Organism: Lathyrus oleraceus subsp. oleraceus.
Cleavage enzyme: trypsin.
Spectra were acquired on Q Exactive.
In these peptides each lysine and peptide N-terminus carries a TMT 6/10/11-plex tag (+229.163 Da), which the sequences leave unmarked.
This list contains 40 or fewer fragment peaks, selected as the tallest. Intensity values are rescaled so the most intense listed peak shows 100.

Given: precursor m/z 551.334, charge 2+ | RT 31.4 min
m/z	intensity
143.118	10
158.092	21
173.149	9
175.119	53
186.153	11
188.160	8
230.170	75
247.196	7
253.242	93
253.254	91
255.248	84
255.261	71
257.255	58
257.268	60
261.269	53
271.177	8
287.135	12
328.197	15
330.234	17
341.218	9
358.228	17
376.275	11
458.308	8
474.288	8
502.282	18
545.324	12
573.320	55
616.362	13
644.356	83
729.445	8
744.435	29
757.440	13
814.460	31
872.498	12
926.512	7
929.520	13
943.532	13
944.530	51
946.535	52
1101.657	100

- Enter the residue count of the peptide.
  9 amino acid residues.

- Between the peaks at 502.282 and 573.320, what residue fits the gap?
  Taking the difference yields 71.038, in agreement with alanine (A), residue mass 71.037.

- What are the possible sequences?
  QGSAAIGLR - very strong, 99%

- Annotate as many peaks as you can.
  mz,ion
1101.657,parent
644.356,b5
230.170,cleaved tag
573.320,b4
175.119,y1
814.460,b7
744.435,y8
158.092,y1-NH3
502.282,b3
330.234,a1
358.228,b1
328.197,y3-NH3
616.362,a5
757.440,b6
287.135,int. GSAA
545.324,a4
474.288,a3
729.445,a6
458.308,y4
271.177,y2-NH3

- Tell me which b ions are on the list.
  b1, b3, b4, b5, b6 and b7.

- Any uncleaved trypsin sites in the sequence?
  None.

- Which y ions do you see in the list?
  y1, y4 and y8.

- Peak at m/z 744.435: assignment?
  The peak at m/z 744.435 is assigned to y8, which represents the last 8 residues (GSAAIGLR), charge 1+.